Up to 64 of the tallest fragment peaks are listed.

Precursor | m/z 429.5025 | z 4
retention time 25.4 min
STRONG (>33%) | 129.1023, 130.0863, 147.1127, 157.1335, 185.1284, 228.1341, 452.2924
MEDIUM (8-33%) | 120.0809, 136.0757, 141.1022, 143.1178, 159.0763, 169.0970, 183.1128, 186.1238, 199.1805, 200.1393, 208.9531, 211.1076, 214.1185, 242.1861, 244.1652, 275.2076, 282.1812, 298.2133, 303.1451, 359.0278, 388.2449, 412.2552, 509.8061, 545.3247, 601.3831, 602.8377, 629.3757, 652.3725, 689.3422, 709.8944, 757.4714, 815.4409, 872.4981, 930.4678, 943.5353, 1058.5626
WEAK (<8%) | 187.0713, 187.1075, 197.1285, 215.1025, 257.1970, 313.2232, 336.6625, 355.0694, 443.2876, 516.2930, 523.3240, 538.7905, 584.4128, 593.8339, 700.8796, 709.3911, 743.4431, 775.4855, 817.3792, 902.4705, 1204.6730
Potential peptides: {"ALLNVDADYRPVLKK": 0.99}
PTMs: none
Formula: C78H131N21O22
Mass error: +1.8 ppm
Cleavages seen: 10 of 14
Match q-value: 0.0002
Protein: Small ribosomal subunit protein uS9 (rpsI, C7G8L2)
Position in protein: 86-100
Organism: Roseburia intestinalis
Residues whose order the peaks leave open: A1-L2, Y9-R10, P11-L13
Fragment assignments:
* 157.1335 = a2
* 129.1023 = y1-H2O
* 185.1284 = b2
* 452.2924 = y7^2
* 147.1127 = y1
* 130.0863 = y1-NH3
* 228.1341 = internal LN
* 545.3247 = y9^2
* 186.1238 = internal NV-CO
* 602.8377 = y10^2
* 275.2076 = y2
* 509.8061 = y8^2
* 652.3725 = y11^2
* 214.1185 = internal NV
* 412.2552 = b4
* 159.0763 = internal DA-CO
* 136.0757 = immonium Y
* 298.2133 = b3
* 242.1861 = internal LK
* 200.1393 = internal LN-CO
* 709.8944 = y12^2 13C
* 215.1025 = internal VD
* 516.2930 = internal YRPV
* 593.8339 = y10-H2O^2
* 187.0713 = internal DA
* 257.1970 = y2-H2O
* 709.3911 = y12^2
* 187.1075 = internal VD-CO
* 1204.6730 = y10
* 584.4128 = y5
* 700.8796 = y12-NH3^2
* 197.1285 = internal PV

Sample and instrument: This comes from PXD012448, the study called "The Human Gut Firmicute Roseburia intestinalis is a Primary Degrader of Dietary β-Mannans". The sample originates from Roseburia intestinalis L1-82. Mid-exponential cultures; bead-beating lysis, TCA precipitation, SDS-PAGE cut into five slices, in-gel tryptic digestion, C18 ZipTip desalting; nanoLC-MS/MS on Q Exactive; MaxQuant label-free quantification. Peptides were generated by digestion with trypsin. Mass spectrometer Q Exactive, fragmentation HCD.